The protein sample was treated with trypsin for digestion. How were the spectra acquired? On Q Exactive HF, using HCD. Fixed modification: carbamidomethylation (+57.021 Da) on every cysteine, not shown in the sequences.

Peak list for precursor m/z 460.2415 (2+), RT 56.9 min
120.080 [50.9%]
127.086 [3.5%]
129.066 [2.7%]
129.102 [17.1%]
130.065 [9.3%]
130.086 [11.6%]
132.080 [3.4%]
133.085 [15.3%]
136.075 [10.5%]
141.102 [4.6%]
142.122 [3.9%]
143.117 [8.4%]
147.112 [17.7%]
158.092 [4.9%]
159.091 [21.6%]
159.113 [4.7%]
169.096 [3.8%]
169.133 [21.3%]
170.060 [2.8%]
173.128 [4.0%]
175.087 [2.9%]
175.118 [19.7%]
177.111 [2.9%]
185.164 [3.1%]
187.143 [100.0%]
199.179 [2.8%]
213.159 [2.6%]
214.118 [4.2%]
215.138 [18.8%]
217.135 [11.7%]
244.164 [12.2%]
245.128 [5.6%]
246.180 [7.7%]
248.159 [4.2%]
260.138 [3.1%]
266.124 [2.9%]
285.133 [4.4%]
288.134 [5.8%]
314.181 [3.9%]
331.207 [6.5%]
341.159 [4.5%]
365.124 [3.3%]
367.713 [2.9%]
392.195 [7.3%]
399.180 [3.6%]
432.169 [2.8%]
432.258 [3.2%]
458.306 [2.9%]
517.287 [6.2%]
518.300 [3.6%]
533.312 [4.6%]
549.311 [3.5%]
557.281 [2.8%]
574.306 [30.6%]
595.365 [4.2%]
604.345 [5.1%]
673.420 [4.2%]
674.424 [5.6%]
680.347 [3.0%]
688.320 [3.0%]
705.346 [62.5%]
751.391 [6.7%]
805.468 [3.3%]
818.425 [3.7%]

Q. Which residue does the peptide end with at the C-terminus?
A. The residue is arginine (R).

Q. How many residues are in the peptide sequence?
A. 8 amino acid residues.

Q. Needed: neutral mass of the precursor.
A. 918.468 Da = 2 × (m/z − 1.00728).

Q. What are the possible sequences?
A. TLMGWGVR
ID confidence: firm
Could also be: -

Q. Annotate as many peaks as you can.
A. 158.09 is y1-17; 159.09 is imm(W); 175.12 is y1; 187.14 is a2; 215.14 is b2; 314.18 is y3-17; 331.21 is y3; 432.17 is int MGWG; 517.29 is y4; 557.28 is y5-17; 574.31 is y5; 688.32 is y6-17; 705.35 is y6; 818.43 is y7

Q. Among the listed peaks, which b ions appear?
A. b2.